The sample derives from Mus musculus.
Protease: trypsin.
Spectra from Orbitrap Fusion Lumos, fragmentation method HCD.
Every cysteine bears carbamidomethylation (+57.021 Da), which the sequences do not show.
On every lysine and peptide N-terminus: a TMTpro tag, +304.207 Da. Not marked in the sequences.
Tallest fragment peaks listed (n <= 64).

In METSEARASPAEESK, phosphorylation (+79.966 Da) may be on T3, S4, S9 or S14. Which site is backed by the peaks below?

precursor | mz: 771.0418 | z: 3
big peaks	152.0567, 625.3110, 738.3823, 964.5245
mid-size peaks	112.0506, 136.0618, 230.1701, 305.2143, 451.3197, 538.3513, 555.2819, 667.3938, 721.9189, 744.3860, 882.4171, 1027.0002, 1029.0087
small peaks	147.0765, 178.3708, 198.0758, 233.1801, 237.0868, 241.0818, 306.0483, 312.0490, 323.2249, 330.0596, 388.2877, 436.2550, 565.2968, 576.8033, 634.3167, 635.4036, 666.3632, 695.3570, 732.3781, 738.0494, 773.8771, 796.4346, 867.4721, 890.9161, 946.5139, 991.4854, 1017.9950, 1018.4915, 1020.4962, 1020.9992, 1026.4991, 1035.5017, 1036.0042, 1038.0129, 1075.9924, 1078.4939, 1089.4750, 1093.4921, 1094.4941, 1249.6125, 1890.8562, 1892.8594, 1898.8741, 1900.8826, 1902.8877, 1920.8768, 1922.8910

Assigned site S9: METSEARAS(ph)PAEESK. Compatible with b7^2 at 555.2819 and b5 at 882.4171: S9. Not compatible: S4. Agreement with y2 at 538.3513, y3 at 667.3938 and y6 at 964.5245 is found for S9 but not for S14. Placement on S9 fits b7^2 at 555.2819 and b5 at 882.4171; placement on T3 does not.

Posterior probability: 0.99
Peak identities:
451.32: y1
538.35: y2
667.39: y3
796.43: y4
867.47: y5
964.52: y6
436.26: b1
565.30: b2
882.42: b5
555.28: b7^2
946.51: y6-H2O
666.36: y10-H3PO4^2
1249.61: b9-H3PO4
625.31: b9-H3PO4^2
773.88: b12-H3PO4^2
738.38: p-H3PO4^3
305.21: whole tag